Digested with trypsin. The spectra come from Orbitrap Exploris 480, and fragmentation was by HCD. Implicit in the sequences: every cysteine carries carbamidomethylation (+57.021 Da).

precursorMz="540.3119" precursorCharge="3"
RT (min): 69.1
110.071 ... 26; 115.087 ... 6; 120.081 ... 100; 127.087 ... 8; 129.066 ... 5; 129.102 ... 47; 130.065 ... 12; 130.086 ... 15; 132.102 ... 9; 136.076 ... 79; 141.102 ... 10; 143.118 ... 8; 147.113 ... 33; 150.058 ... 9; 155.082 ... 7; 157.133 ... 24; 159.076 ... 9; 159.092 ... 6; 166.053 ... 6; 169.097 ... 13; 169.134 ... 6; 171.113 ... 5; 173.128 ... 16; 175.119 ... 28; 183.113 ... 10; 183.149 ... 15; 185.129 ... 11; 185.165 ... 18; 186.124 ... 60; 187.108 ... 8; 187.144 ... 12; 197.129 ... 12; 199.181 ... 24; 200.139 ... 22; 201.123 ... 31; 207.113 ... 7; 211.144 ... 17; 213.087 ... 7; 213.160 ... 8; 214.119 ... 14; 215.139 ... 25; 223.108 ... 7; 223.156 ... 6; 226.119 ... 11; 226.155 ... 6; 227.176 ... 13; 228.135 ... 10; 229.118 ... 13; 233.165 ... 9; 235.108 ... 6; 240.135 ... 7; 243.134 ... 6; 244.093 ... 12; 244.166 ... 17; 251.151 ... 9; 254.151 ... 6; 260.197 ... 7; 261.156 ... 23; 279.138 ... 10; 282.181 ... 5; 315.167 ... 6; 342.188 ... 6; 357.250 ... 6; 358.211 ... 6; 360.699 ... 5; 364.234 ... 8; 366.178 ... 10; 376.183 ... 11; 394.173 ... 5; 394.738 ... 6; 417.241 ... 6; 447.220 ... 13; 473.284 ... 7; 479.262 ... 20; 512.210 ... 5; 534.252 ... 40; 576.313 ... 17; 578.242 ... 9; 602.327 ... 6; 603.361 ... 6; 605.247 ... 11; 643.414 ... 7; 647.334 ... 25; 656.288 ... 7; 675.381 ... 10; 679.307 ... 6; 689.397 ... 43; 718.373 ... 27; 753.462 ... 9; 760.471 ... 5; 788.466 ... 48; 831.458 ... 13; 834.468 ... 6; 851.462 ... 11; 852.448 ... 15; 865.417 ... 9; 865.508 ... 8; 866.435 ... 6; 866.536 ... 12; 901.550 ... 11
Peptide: IHLDPLVLALSADNK
ID confidence: almost certain, 99%
Mods: none | Molecular formula: C73H123N19O22 | Calculated monoisotopic mass: 1617.9090 Da | Share of listed intensity explained: 32% | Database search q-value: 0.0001 | Observed mass: 1617.914 Da
Annotation: 110.071 = immonium H, 129.102 = y1-H2O, 130.086 = y1-NH3, 147.113 = y1, 223.156 = a2, 240.135 = b4²⁺, 251.151 = b2, 261.156 = y2, 315.167 = y6-H2O²⁺, 364.234 = b3, 366.178 = int. HLD, 376.183 = y3, 394.738 = b7²⁺, 447.220 = y4, 479.262 = b4, 534.252 = y5, 576.313 = b5, 647.334 = y6, 689.397 = b6, 718.373 = y7, 760.471 = a7, 788.466 = b7, 831.458 = y8, 901.550 = b8